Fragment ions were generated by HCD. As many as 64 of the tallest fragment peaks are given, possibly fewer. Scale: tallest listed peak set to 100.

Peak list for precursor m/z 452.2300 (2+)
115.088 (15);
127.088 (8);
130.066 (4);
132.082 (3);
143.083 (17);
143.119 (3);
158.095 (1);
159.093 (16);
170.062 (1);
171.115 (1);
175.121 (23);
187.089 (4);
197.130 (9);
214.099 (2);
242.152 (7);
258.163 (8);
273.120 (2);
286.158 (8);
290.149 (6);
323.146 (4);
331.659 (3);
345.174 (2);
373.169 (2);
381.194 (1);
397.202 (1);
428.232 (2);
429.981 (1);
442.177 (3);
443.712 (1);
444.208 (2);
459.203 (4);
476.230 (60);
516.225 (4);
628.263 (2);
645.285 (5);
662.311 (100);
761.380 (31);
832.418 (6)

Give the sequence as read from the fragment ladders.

Precursor m/z 452.2300, charge 2+, neutral mass 902.445 Da.

y series, read from the C-terminus, starting from water plus a proton (19.018):
y1 175.121: +156.103 = R
y2 290.149: +115.028 = D
y3 476.230: +186.081 = W
y4 662.311: +186.081 = W
y5 761.380: +99.069 = V
y6 832.418: +71.038 = A
Intact peptide (MH+) less the final y ion: 71.03 = A

Stepping through the b ions from the N-terminus, beginning from a proton (1.007):
b2 143.083: +142.076 = maybe A + A
b3 242.152: +99.069 = V
b4 428.232: +186.080 = W
Spacing between the final b ion and MH+ minus water: 457.21 = an unresolved gap

It matches AAVWWDR, which is 902.440 Da by calculation.

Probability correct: 0.99
Assigned peaks: y4 662.31, y3 476.23, y5 761.38, y1 175.12, b2 143.08, W immonium 159.09, a2 115.09, internal VW-CO 258.16, internal VW 286.16, b3 242.15, y2 290.15, y6 832.42, y4-NH3 645.29, y4-NH3²⁺ 323.15, y3-NH3 459.20, y4²⁺ 331.66, internal AV-CO 143.12, internal WW-CO 345.17, b4 428.23, y2-NH3 273.12, internal WW 373.17, internal AV 171.12, y5²⁺ 381.19, y1-NH3 158.10